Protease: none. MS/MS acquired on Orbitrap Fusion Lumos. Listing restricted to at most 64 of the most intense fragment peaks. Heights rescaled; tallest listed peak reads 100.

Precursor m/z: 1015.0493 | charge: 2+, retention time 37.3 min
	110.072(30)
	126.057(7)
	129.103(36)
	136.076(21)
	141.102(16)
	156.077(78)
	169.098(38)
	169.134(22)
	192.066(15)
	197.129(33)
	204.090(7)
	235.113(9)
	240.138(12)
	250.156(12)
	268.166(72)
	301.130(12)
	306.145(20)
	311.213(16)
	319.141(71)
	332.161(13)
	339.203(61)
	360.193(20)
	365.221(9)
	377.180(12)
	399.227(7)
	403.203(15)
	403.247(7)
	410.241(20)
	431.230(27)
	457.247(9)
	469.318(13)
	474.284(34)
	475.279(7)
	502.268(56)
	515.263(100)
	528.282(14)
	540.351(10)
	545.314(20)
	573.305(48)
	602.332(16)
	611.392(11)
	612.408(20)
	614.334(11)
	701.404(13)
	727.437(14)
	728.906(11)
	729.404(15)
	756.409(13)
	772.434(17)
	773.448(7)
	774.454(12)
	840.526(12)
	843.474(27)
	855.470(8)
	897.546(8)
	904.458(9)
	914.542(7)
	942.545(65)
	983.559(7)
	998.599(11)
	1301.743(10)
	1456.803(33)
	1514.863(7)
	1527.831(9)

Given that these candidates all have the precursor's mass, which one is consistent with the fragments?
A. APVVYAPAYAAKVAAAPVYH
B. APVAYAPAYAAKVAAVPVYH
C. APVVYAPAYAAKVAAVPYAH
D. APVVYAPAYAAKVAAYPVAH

B
Matches (b and y ions) = 7 for A, 15 for B, 4 for C and 4 for D.

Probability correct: 0.99
Peak identities:
- 156.077: y1
- 319.141: y2
- 515.263: y4
- 614.334: y5
- 756.409: y7
- 855.470: y8
- 1456.803: y14
- 728.906: y14²⁺
- 1527.831: y15
- 169.098: b2
- 268.166: b3
- 339.203: b4
- 502.268: b5
- 573.305: b6
- 904.458: b9
- 301.130: y2-H2O
- 250.156: b3-H2O
- 141.102: a2
- 545.314: a6
- 169.134: internal-PV-CO
- 197.129: internal-PV
- 306.145: internal-AYA
- 332.161: internal-YAP
- 360.193: internal-PVY
- 377.180: internal-AYAA
- 431.230: internal-PVAY
- 602.332: internal-PAYAAK
- 110.072: imm(H)
- 136.076: imm(Y)
- 729.404: y14²⁺+i